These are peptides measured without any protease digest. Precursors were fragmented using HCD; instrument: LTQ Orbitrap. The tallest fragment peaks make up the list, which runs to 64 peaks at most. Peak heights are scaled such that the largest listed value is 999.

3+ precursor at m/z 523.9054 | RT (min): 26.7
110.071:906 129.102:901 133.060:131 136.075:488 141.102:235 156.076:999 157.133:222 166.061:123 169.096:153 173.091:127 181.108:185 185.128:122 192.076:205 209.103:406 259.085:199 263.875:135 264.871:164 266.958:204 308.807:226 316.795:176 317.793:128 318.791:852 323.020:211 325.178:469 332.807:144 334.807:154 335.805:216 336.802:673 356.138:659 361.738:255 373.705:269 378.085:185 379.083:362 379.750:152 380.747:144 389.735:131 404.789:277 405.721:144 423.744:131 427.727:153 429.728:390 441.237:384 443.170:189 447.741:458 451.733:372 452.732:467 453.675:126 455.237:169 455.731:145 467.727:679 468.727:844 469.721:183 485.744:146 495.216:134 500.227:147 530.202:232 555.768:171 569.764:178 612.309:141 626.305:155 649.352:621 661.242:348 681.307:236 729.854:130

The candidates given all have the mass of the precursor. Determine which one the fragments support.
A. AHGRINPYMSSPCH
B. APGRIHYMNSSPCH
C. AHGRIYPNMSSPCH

Option A.

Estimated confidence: 99%
Peak assignments: {"110.071": "imm H", "136.075": "imm Y", "156.076": "y1", "181.108": "a2", "209.103": "b2", "259.085": "y2", "325.178": "b6++", "356.138": "y3", "373.705": "b7++", "443.170": "y4", "455.237": "b8++", "500.227": "y13+++", "530.202": "y5", "649.352": "b6", "661.242": "y6", "681.307": "y12++"}